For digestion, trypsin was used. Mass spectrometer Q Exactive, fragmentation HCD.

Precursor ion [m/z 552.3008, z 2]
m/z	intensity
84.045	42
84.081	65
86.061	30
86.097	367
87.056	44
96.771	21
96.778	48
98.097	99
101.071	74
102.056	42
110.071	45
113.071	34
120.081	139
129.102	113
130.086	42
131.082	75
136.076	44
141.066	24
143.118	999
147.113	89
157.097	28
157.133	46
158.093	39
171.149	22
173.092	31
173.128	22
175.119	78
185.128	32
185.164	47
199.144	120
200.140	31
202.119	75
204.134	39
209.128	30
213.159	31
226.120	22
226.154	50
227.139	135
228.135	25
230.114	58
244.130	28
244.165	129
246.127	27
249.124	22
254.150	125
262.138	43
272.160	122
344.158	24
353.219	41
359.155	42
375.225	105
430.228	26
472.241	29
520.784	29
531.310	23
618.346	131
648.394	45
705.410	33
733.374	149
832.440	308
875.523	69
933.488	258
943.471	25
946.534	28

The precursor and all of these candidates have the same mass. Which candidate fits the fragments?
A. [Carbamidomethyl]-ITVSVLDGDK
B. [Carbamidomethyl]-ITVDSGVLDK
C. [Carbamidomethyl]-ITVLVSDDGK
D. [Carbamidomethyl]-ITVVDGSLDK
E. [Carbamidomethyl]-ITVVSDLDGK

Select B ([Carbamidomethyl]-ITVDSGVLDK). Match counts for b and y ions: 6 for A, 9 for B, 6 for C, 7 for D and 6 for E.

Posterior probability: 0.85
Fragment ions:
m/z 84.081: K-17 immonium
m/z 86.097: L/I immonium
m/z 129.102: y1-18
m/z 130.086: y1-17
m/z 143.118: a1
m/z 147.113: y1
m/z 157.097: GV internal
m/z 185.164: VL-28 internal
m/z 213.159: VL internal
m/z 244.130: y2-18
m/z 244.165: a2
m/z 254.150: b2-18
m/z 262.138: y2
m/z 272.160: b2
m/z 353.219: b3-18
m/z 359.155: VDSG internal
m/z 375.225: y3
m/z 531.310: y5
m/z 618.346: y6
m/z 733.374: y7
m/z 832.440: y8
m/z 933.488: y9